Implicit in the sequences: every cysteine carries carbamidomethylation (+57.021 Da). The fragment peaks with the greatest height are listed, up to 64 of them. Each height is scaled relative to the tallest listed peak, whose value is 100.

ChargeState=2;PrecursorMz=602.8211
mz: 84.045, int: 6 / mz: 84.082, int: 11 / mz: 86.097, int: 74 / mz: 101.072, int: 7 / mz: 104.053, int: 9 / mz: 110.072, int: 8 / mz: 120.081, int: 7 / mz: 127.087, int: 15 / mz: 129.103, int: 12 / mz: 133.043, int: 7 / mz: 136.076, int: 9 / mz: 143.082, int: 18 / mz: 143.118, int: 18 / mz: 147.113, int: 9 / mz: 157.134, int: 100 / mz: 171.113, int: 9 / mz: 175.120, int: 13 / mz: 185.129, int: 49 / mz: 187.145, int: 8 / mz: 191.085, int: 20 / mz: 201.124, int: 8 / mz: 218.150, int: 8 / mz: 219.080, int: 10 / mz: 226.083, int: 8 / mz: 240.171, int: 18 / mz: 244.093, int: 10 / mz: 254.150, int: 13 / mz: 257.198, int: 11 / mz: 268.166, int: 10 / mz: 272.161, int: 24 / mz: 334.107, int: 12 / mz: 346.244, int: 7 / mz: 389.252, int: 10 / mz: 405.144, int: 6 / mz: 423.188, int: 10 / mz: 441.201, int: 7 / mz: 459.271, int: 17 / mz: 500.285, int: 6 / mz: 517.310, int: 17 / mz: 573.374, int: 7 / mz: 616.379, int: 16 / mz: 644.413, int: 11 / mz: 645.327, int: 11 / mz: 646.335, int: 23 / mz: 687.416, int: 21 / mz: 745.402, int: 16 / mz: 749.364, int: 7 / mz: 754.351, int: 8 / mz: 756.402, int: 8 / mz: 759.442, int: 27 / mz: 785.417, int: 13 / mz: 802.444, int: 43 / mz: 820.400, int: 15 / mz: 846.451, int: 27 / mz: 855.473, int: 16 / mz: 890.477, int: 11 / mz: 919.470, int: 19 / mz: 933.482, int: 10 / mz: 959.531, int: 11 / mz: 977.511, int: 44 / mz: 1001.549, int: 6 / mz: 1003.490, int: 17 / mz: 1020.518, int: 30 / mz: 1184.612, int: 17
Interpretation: ALSMDAVQK[+43.0058]AK (good)
Chemical formula: C50H89N15O17S
Theoretical neutral mass: 1203.6282 Da
Mass error: -0.4 ppm
Bonds covered: 9 of 10
Precursor neutral mass: 1203.628 Da
Order not fixed by the main ion series: A1-L2
Assignments: Imm-Q-NH3 (84.045); Imm-K-NH3 (84.082); Imm-L/I (86.097); Imm-Q (101.072); Imm-M (104.053); y1-H2O (129.103); internal-AV-CO (143.118); y1 (147.113); a2 (157.134); internal-AV (171.113); b2 (185.129); internal-SM-CO (191.085); y2-NH3 (201.124); y2 (218.150); internal-SM (219.080); b3-H2O (254.150); b3 (272.161); internal-SMD (334.107); y3 (389.252); internal-SMDA (405.144); y4-NH3 (500.285); y4 (517.310); y5 (616.379); y6 (687.416); y7-NH3 (785.417); y7 (802.444); y8 (933.482); y9-NH3 (1003.490); y9 (1020.518)

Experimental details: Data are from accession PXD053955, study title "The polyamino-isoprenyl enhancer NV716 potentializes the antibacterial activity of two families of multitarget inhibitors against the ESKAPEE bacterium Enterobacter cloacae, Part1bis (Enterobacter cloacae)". The sample derives from Enterobacter cloacae. Sample details: strain: ATCC 23355; material: cell lysate; extract: streptavidin enrichment of click-labelled proteins. Cleaved with trypsin. The mass spectrometer was Q Exactive Plus. Processing: isotope clusters collapsed and converted to charge 1; other peaks left as measured.